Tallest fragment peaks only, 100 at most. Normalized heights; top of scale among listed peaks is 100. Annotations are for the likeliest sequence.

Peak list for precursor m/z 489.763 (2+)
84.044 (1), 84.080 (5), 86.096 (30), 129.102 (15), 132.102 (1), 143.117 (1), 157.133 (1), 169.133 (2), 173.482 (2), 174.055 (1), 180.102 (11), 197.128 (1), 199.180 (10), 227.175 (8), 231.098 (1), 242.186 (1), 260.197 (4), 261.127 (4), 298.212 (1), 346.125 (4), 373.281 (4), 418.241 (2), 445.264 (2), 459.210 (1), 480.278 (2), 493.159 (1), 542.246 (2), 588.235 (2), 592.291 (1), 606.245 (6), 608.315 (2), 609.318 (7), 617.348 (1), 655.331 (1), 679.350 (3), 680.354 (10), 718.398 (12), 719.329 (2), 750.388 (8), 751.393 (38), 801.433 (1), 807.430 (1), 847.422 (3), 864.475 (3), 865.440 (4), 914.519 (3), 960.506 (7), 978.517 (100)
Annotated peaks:
mz,ion
132.10,y1 +L
260.20,y2 +K
373.28,y3 +I
617.35,y5 +ED
718.40,y6 +T
865.44,y7 +M(ox)
261.13,b2 +LM(ox)
606.25,b5 +TED
719.33,b6 +I
847.42,b7 +K
242.19,y2-18
801.43,y7-64
197.13,b2-64
542.25,b5-64
588.24,b5-18
655.33,b6-64
978.52,parent
346.13,int TED
459.21,int TEDI
493.16,int M(ox)TED
84.04,imm(E-18)
84.08,imm(K-17)
86.10,imm(L/I)
Assignment: LM(ox)TEDIKL (99%)
PTMs: oxidation on M2; Matched intensity: 58%; Cleavages seen: 6 of 7; Protein: Eukaryotic translation initiation factor 4 gamma 1 (EIF4G1, Q04637); Position in protein: 720-727; Taxon: Homo sapiens; Measured neutral mass: 977.511 Da; Order not fixed by the main ion series: E4-D5

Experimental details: Sampled organism(s): Homo sapiens. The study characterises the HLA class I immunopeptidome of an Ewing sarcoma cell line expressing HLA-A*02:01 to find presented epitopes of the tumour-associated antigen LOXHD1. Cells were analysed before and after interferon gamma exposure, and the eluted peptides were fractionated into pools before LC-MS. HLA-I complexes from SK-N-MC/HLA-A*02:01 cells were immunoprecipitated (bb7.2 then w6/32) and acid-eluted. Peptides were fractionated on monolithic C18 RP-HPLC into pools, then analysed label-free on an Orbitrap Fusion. Recorded for this sample: run type: fraction series; strain: SK-N-MC expressing HLA-A*02:01; material: cells; health: Ewing sarcoma; treatment: untreated; extract: HLA class I peptides (bb7.2 immunoprecipitation); fraction: 3. The peptides were measured without protease digestion. Measurements were performed with Orbitrap Fusion as the instrument.